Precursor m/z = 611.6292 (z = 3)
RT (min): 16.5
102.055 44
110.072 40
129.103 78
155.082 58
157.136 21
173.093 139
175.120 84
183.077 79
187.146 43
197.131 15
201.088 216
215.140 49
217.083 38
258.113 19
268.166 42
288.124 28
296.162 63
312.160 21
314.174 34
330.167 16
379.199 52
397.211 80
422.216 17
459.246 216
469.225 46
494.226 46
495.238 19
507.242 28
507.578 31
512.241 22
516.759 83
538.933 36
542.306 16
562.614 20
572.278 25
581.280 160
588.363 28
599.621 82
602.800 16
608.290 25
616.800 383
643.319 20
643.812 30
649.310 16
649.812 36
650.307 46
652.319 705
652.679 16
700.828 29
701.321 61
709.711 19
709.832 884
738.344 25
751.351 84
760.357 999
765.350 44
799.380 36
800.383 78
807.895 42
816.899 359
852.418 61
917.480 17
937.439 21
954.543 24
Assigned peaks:
102.055  a1
173.093  a2
175.120  y1
183.077  b2-18
187.146  int. LT-28
197.131  int. LT-18
201.088  b2
215.140  int. LT
217.083  int. TD
296.162  b3-18
314.174  b3
330.167  int. LTD
397.211  b4-18
459.246  y7^2
507.242  y13^3
507.578  y13^3 isotope
512.241  b5-18
516.759  y8^2
572.278  y9-18^2
581.280  y9^2
588.363  y4
608.290  y10-17^2
616.800  y10^2
643.319  y11-18^2
643.812  y11-17^2
652.319  y11^2
700.828  y12-18^2
701.321  y12-17^2
709.832  y12^2
751.351  y13-18^2
760.357  y13^2
807.895  y14-18^2
816.899  y14^2
852.418  y15^2
917.480  y7
Assignment: EALTDAAEDAEEKRER (firm, 99%)
Mods: none | Precursor error: +6.0 ppm | Explained intensity: 84% | Bond coverage: 11 of 15 | Protein match: Uncharacterized protein (C3Y92_18460, A0A4V0YRA4) | Measured neutral mass: 1831.866 Da | Residues whose order the peaks leave open: A10-E12, K13-E15

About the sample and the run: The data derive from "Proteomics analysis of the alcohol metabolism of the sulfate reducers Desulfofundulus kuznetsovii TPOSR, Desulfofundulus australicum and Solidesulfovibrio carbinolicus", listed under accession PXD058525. Experimental condition: material: cells; genotype: wild type; treatment: electron donor: methanol; dose: 20 mM; medium: sulfate basal medium with cobalt and vitamin B12; time: mid-exponential phase. Digestion was done with trypsin. Setup: Orbitrap Exploris 480, HCD.